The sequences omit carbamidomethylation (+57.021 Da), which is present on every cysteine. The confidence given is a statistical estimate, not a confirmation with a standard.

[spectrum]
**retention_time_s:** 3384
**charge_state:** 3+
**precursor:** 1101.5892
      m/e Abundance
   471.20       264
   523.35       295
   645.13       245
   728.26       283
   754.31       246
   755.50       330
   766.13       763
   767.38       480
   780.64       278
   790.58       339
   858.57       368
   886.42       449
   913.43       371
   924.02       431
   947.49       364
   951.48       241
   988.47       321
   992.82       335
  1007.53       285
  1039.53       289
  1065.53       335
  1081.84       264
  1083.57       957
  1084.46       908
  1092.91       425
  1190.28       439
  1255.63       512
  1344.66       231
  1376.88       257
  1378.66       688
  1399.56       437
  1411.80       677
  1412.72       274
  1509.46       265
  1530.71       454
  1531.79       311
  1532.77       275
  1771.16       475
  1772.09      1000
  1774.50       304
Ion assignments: y4 at 471.20, y9 at 1039.53, y20 2+ at 1081.84, y25 2+ at 1399.56, b20 3+ at 755.50, y8-NH3 at 951.48
Leading candidate: YLDLLNRDHLLGDHVDGVFAAQQIKPQAR 0.60
Precursor neutral mass: 3301.746 Da

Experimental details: Organism: Cutibacterium granulosum DSM 20700. Proteins were subjected to digestion with trypsin. The mass spectrometer used was Orbitrap Fusion Lumos, with CID as the fragmentation method. Low-resolution MS/MS; allow 0.5 m/z on fragment masses.